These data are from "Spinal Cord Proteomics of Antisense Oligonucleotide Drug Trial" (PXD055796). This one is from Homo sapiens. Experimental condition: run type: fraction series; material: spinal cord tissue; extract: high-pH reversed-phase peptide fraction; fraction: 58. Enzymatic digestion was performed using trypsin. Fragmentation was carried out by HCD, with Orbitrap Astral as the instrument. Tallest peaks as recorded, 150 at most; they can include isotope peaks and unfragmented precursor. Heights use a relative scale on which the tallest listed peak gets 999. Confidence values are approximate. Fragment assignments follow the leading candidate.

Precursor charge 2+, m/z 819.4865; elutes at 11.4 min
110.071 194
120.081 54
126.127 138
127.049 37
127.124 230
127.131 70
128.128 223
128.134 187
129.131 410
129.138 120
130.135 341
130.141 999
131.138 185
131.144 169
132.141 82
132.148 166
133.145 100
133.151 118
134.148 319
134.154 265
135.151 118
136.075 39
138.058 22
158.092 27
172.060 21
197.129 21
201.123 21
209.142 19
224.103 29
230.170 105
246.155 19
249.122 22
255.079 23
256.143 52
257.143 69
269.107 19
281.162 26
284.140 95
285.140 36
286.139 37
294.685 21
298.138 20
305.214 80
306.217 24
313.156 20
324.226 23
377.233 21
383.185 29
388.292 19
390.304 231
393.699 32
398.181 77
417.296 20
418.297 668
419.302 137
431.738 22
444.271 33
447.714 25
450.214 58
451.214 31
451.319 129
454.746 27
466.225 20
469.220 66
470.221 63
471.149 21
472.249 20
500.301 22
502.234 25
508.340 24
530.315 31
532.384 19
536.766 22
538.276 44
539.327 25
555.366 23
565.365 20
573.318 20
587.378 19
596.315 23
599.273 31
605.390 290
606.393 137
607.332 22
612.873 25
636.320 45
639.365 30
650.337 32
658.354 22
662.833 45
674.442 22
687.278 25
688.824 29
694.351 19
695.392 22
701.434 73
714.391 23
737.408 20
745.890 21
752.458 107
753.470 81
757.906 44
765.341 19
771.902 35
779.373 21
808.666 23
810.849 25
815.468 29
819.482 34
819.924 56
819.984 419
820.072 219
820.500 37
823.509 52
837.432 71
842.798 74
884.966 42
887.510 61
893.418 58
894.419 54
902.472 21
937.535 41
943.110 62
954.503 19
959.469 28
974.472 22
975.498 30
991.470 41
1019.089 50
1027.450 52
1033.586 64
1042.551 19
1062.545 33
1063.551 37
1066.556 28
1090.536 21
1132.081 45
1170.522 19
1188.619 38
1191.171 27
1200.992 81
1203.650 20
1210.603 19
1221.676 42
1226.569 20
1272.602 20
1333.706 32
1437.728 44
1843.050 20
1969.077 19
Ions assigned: 451.319 (y1 +K(+304.21)), 508.340 (y2 +G), 605.390 (y3 +P), 752.458 (y4 +F), 823.509 (y5 +A), 937.535 (y6 +N), 418.297 (b1 +(+304.21)-L), 701.434 (b3 +PW), 815.468 (b4 +N), 1033.586 (b6 +AF), 587.378 (y3-H2O), 1203.650 (y8-NH3), 390.304 (a1), 819.482 (precursor^2+), 398.181 (int PWN), 469.220 (int PWNA), 120.081 (imm(F)), 305.214 (tag ion), 126.127 (reporter), 127.124 (reporter), 127.131 (reporter), 128.128 (reporter), 128.134 (reporter), 129.131 (reporter), 129.138 (reporter), 130.135 (reporter), 130.141 (reporter), 131.138 (reporter), 131.144 (reporter), 132.141 (reporter), 132.148 (reporter), 133.145 (reporter), 133.151 (reporter), 134.148 (reporter), 134.154 (reporter), 135.151 (reporter), 306.217 (tag ion isotope), 419.302 (b1 isotope), 606.393 (y3 isotope)
Match: (+304.21)-LPWNAFPGK(+304.21) - 80%; (+304.21)-IPWNAFPGK(+304.21) - 15%
Mass alone cannot separate the I and L versions.
Precursor neutral mass: 1636.958 Da